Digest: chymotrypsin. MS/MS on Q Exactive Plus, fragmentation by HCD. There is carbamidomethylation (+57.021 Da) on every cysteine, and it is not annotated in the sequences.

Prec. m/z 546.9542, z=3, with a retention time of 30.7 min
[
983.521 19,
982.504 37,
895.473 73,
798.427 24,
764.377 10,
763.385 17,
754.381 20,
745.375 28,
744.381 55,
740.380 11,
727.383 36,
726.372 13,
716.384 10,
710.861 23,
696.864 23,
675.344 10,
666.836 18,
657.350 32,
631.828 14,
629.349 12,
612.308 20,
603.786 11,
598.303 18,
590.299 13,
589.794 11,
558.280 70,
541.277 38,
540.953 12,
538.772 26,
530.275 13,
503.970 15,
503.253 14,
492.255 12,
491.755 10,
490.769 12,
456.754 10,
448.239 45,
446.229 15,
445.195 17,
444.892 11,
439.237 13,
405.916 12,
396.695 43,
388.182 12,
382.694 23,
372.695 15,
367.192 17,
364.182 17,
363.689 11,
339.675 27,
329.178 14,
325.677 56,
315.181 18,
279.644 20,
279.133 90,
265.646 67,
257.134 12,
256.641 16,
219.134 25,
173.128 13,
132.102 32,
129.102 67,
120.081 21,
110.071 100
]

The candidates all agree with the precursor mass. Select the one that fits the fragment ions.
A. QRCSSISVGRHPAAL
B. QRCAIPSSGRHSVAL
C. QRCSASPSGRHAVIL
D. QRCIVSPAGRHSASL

Option D.

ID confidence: almost certain
Ions assigned: 110.071 imm(H), 895.473 y9, 558.280 b4, 744.381 b6, 448.239 y9^2, 541.277 precursor-NH3^3, 982.504 y10, 727.383 y7, 132.102 y1, 657.350 b5, 745.375 b14-H2O^2, 219.134 y2, 798.427 y8, 710.861 b13^2, 279.644 b4^2, 754.381 b14^2, 666.836 b12-NH3^2, 445.195 b3, 364.182 b6-NH3^2, 372.695 b6^2, 631.828 b11^2, 329.178 b5^2, 726.372 b6-H2O, 439.237 y9-H2O^2, 540.953 precursor-H2O^3, 492.255 y10^2+i, 363.689 b6-H2O^2, 491.755 y10^2, 675.344 b12^2, 716.384 a6